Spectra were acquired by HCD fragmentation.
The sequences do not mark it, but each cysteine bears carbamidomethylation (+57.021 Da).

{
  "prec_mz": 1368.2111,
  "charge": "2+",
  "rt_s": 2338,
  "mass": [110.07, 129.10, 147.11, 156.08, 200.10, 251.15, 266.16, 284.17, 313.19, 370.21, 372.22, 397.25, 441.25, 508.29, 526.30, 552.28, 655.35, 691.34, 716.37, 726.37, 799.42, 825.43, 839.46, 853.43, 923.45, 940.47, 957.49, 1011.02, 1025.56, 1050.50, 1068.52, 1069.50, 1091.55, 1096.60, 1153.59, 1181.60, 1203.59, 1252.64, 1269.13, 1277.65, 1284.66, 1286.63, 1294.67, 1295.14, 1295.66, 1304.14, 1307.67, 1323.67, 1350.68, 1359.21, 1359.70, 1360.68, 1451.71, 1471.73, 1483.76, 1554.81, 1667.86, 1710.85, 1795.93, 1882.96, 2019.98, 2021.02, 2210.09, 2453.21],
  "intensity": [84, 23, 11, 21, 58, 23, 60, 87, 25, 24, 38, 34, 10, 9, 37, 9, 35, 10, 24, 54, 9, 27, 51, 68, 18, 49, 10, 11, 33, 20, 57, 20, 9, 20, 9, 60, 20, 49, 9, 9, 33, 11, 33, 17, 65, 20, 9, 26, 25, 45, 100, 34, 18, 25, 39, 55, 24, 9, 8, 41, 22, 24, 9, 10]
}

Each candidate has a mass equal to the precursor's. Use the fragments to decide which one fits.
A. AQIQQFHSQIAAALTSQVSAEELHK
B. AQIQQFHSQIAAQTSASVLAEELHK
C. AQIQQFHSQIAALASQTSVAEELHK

B, namely AQIQQFHSQIAAQTSASVLAEELHK. b and y ions with a match: 22 for A, 27 for B and 23 for C.

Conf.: secure
Fragment annotation: 147.11: y1 +K; 284.17: y2 +H; 397.25: y3 +L; 526.30: y4 +E; 655.35: y5 +E; 726.37: y6 +A; 839.46: y7 +L; 1025.56: y9 +SV; 1096.60: y10 +A; 1284.66: y12 +TS; 1483.76: y14 +AQ; 1554.81: y15 +A; 1795.93: y17 +QI; 1882.96: y18 +S; 200.10: b2 +AQ; 313.19: b3 +I; 441.25: b4 +Q; 716.37: b6 +QF; 853.43: b7 +H; 940.47: b8 +S; 1068.52: b9 +Q; 1181.60: b10 +I; 1252.64: b11 +A; 1323.67: b12 +A; 1710.85: b16; 2210.09: b21; 1295.14: b24++ +ELH; 129.10: y1-H2O; 266.16: y2-H2O; 508.29: y4-H2O; 825.43: y16-H2O++; 1203.59: y22-NH3++; 552.28: b5-NH3; 923.45: b8-NH3; 1050.50: b9-H2O; 1286.63: b24-NH3++; 1359.21: precursor-H2O++; 1359.70: precursor-NH3++; 251.15: int(LH); 370.21: int(QIQ); 110.07: Imm-H